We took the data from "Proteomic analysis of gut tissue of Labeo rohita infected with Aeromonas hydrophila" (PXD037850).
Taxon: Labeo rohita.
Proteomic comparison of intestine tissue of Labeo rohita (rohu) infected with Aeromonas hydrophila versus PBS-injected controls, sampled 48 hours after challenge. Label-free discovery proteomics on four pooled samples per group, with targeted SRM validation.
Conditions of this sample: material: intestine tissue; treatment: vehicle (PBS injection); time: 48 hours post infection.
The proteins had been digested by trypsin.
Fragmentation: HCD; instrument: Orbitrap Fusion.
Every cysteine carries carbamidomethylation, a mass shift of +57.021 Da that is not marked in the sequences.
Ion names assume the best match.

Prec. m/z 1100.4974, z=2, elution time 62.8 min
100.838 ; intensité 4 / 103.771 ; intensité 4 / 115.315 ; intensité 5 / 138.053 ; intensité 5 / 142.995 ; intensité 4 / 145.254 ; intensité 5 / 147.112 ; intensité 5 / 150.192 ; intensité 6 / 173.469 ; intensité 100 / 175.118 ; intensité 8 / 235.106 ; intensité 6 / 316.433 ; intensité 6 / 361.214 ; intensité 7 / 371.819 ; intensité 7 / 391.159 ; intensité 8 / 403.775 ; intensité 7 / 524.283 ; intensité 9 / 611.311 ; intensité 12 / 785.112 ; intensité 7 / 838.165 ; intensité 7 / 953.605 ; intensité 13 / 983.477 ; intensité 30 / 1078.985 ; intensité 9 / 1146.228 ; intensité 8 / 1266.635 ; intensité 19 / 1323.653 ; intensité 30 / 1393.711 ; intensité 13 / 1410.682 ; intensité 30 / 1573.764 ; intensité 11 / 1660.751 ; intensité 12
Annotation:
| m/z | ion |
|---|---|
| 1323.653 | y12 |
| 983.477 | y8 |
| 1410.682 | y13 |
| 1266.635 | y11 |
| 611.311 | y5 |
| 1573.764 | y14 |
| 524.283 | y4 |
| 175.118 | y1 |
| 391.159 | b4-H2O |
| 361.214 | y3 |
| 235.106 | b2 |
Candidate: SFSSMSYSGPSVSR[+0.9840]QSYSVR 0.90
Formula: C93H142N26O34S; Calculated monoisotopic mass: 2198.9902 Da; Precursor mass error: -4.5 ppm; Intensity explained: 43%; Bond coverage: 10 of 19; Observed mass: 2198.980 Da